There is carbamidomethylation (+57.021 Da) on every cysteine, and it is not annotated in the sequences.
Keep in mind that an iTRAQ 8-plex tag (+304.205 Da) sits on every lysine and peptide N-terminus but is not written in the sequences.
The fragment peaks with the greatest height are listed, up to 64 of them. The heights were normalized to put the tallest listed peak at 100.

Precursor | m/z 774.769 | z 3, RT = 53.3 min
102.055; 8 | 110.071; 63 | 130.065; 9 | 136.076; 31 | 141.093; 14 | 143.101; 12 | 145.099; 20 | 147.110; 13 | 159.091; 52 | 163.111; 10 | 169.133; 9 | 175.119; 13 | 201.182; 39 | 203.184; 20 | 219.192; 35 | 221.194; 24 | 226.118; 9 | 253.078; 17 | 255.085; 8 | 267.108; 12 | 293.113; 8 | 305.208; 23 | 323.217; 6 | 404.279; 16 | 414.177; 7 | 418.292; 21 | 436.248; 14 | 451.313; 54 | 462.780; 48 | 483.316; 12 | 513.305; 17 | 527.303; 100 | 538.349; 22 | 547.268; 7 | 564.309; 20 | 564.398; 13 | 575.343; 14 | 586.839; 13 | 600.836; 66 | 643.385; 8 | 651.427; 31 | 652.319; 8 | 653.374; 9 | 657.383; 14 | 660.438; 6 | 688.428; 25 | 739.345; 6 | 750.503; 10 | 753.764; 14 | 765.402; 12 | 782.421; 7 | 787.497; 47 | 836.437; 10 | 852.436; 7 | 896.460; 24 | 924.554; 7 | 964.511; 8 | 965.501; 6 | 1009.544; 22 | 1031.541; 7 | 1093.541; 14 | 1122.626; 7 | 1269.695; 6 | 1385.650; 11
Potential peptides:
1. VGNLVHEFIINEDSK (confidence 99%)
Mods: only the fixed ones
Molecular formula: C90[13C]14H168N26[15N]2O31
Neutral mass: 2321.285 Da
Interpreted peaks: 451.313 = y1, 538.349 = y2, 653.374 = y3, 782.421 = y4, 896.460 = y5, 1009.544 = y6, 1122.626 = y7, 1269.695 = y8, 404.279 = b1, 575.343 = b3, 688.428 = b4, 787.497 = b5, 924.554 = b6, 462.780 = b6 2+, 527.303 = b7 2+, 600.836 = b8 2+, 657.383 = b9 2+, 267.108 = int HE, 414.177 = int HEF, 102.055 = E immonium, 110.071 = H immonium

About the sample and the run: Organism: Penaeus vannamei. The sample: material: hepatopancreas; treatment: white spot syndrome virus infection; time: 12 h post infection. The digestion used trypsin. The measurements were made on Q Exactive HF.